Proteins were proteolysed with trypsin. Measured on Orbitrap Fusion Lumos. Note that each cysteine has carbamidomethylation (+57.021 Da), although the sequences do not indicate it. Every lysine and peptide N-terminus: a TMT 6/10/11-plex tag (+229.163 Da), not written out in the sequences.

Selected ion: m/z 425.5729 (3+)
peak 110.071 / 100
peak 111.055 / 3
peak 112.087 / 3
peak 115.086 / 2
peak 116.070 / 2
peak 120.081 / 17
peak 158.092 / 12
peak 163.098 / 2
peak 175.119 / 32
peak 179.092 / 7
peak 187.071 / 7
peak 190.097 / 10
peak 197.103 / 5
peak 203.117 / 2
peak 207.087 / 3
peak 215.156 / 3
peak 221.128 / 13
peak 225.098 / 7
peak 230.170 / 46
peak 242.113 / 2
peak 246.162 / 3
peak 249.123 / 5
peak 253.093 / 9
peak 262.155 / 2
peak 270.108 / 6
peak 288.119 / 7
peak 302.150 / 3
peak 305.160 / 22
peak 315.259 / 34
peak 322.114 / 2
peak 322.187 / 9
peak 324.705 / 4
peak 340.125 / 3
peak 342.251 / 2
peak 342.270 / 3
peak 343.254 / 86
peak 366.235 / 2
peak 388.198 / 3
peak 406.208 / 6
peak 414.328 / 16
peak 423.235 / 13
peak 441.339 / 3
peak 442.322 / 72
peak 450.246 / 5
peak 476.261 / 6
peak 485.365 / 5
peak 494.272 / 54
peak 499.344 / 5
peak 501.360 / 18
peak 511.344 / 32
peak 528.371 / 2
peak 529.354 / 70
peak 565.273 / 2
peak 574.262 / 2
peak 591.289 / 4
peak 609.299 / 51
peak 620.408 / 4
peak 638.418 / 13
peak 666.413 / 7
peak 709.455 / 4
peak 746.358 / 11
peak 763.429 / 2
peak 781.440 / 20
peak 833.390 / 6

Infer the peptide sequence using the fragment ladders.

The precursor at m/z 425.5729, charge 3+, has a neutral mass of 1273.697 Da.

y series read C-terminus first; origin at water plus a proton (19.018):
y1 175.119: +156.101 = R
y2 322.187: +147.068 = F
y3 423.235: +101.048 = T
y4 494.272: +71.037 = A
y5 609.299: +115.027 = D
y6 746.358: +137.059 = H
y7 833.390: +87.032 = S
End of the y ladder to MH+: 441.31 = a gap that fits L/I + V, after taking off the terminal +229.16 (order open)

With a proton (1.007) as the starting point, the b ladder from the N-terminus reads:
b1 343.254: +342.247 = L/I with the terminal +229.16
b2 442.322: +99.068 = V
b3 529.354: +87.032 = S
b4 666.413: +137.059 = H
b5 781.440: +115.027 = D

Match: LVSHDATFR, calculated mass 1273.698 Da. The mass differences alone cannot distinguish L from I.

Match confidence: high, 99%
Interpreted peaks: 110.071 -> immonium H; 343.254 -> b1; 442.322 -> b2; 529.354 -> b3; 494.272 -> y4; 609.299 -> y5; 230.170 -> intact tag; 315.259 -> a1; 511.344 -> b3-H2O; 175.119 -> y1; 305.160 -> y2-NH3; 781.440 -> b5; 501.360 -> a3; 120.081 -> immonium F; 414.328 -> a2; 221.128 -> internal-TF-CO; 423.235 -> y3; 638.418 -> a4; 158.092 -> y1-NH3; 746.358 -> y6; 322.187 -> y2; 253.093 -> internal-HD; 288.119 -> internal-DAT; 225.098 -> internal-SH; 666.413 -> b4; 187.071 -> internal-DA; 406.208 -> y3-NH3; 270.108 -> internal-DAT-H2O; 833.390 -> y7; 476.261 -> y4-H2O; 249.123 -> internal-TF; 197.103 -> internal-SH-CO; 591.289 -> y5-H2O; 324.705 -> b4-H2O^2; 340.125 -> internal-SHD; 112.087 -> immonium R-NH3; 207.087 -> internal-SH-H2O; 322.114 -> internal-SHD-H2O; 203.117 -> y3-H2O^2; 763.429 -> b5-H2O